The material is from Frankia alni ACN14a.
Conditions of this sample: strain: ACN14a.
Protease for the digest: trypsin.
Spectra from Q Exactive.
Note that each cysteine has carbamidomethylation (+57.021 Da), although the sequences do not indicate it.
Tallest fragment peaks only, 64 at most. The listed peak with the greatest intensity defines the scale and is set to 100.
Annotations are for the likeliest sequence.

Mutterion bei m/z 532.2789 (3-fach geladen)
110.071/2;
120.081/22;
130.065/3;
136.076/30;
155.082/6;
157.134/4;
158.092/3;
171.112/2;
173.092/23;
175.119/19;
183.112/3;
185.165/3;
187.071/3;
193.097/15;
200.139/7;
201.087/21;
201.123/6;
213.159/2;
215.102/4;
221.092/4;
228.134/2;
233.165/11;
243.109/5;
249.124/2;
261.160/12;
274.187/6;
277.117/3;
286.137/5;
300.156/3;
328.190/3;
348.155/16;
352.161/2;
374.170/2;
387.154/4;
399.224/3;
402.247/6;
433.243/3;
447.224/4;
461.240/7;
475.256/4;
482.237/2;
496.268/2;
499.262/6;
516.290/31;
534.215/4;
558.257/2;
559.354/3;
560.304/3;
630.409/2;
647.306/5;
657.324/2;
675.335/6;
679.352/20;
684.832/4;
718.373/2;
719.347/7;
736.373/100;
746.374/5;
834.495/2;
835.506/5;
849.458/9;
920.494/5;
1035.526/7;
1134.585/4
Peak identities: imm(F) (120.081) | imm(Y) (136.076) | y1-NH3 (158.092) | int(IG) (171.112) | a2 (173.092) | y1 (175.119) | int(LV-CO) (185.165) | int(DA) (187.071) | int(GY-CO) (193.097) | int(QV-CO) (200.139) | b2 (201.087) | int(LV) (213.159) | int(VD) (215.102) | int(GY) (221.092) | int(QV) (228.134) | int(FL-CO) (233.165) | int(NQ) (243.109) | int(EF-CO) (249.124) | int(FL) (261.160) | y2 (274.187) | int(EF) (277.117) | int(VDA) (286.137) | int(DAI) (300.156) | int(LVD) (328.190) | b3 (348.155) | int(LVDA) (399.224) | y3 (402.247) | a4 (433.243) | b4 (461.240) | int(FLVD) (475.256) | y4-NH3 (499.262) | y4 (516.290) | b5 (560.304) | b6-H2O (657.324) | b6 (675.335) | y5 (679.352) | a7 (718.373) | y6-NH3 (719.347) | y6 (736.373) | b7 (746.374) | y7 (849.458) | y8 (920.494) | y9 (1035.526) | y10 (1134.585)
Candidates, best first:
1) AEFLVDAIGYNQVR, 99%
Calculated mass: 1593.8151 Da | Mass error: -0.1 ppm | Share of listed intensity explained: 87% | From protein: Oxidoreductase,alpha subunit (FRAAL1051, Q0RRU9) | Organism: Frankia alni | Order taken from the database: A1-E2